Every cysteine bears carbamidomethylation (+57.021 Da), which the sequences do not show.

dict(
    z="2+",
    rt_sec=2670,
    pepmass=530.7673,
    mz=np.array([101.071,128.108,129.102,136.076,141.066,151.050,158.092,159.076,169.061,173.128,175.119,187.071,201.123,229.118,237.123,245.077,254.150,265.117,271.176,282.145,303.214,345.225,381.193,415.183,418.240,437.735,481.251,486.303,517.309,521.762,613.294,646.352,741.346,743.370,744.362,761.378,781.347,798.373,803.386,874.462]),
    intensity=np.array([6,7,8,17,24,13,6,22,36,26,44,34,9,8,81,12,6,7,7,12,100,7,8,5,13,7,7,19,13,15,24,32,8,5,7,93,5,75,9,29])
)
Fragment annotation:
303.214  y2+
761.378  y6+
175.119  y1+
169.061  b2-H2O+
187.071  b2+
646.352  y5+
874.462  y7+
173.128  internal SI-CO
159.076  a2+
521.762  prec-H2O++
517.309  y4+
418.240  y3+
282.145  b3-H2O+
245.077  internal DE
201.123  internal SI
381.193  y6++
229.118  internal ID
437.735  y7++
481.251  y8++
158.092  y1-NH3+
743.370  y6-H2O+
415.183  b4+
Sequences that fit:
#1 (ac)-GSIDEVDKR, probability 0.90
Modifications: acetylation on the N-terminus
Error: +0.4 ppm
Share of listed intensity explained: 62%
Bonds covered: 8 of 8
Protein: 26S proteasome non-ATPase regulatory subunit 13 (PSMD13, Q9UNM6)
Location: 322-330
Precursor neutral mass: 1059.520 Da
Order not shown by the fragments: none

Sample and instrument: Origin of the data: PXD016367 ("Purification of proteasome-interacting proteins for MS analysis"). Species: Homo sapiens. Sample details: strain: HCT116; material: cells; genotype: PSMD6-EGFP-3xFLAG knock-in (homozygous); treatment: formaldehyde cross-linking 0.2%; extract: anti-FLAG pull-down, FLAG peptide elution. Enzyme: trypsin. Peptides were fragmented with HCD and the spectra were recorded on Q Exactive.